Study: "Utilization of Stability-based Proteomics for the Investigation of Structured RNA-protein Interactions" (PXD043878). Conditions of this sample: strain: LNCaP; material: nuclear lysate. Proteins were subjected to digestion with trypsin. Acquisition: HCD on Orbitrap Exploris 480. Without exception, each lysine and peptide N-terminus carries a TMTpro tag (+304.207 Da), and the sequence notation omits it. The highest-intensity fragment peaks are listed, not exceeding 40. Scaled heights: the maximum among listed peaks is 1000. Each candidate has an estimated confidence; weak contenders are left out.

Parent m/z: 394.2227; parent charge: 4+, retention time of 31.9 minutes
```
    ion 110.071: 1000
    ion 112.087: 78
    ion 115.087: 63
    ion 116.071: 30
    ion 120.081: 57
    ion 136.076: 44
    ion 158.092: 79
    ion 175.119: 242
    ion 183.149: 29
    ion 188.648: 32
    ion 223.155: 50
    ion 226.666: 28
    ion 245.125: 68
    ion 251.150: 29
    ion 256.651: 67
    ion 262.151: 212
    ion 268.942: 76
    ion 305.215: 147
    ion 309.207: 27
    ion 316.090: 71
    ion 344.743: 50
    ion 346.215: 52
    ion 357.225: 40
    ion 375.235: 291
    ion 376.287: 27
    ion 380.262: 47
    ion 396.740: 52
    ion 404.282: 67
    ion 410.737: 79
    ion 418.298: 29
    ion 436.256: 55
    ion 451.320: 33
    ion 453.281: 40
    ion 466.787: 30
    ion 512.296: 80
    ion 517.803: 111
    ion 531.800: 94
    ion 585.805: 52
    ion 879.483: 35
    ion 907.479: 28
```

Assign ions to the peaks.
175.119 is y1; 262.151 is y2; 375.235 is y3; 512.296 is y4; 256.651 is y4²⁺; 585.805 is y9²⁺; 404.282 is b1; 346.215 is b3²⁺; 410.737 is b4²⁺; 531.800 is b6²⁺; 158.092 is y1-NH3; 245.125 is y2-NH3; 357.225 is y3-H2O; 376.287 is a1; 223.155 is internal-HL-CO; 251.150 is internal-HL; 110.071 is immonium H; 112.087 is immonium R-NH3; 305.215 is whole tag

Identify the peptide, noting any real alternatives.
VMREIEHLSR
How sure: 0.99

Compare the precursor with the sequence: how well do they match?
The calculated m/z is 394.2255, so the error is -7.2 ppm.

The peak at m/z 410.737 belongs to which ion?
m/z 410.737: b4²⁺, the first 4 residues (VMRE), charge 2+.

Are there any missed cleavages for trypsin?
1, located after R3.

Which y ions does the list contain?
y1, y2, y3, y4 and y9.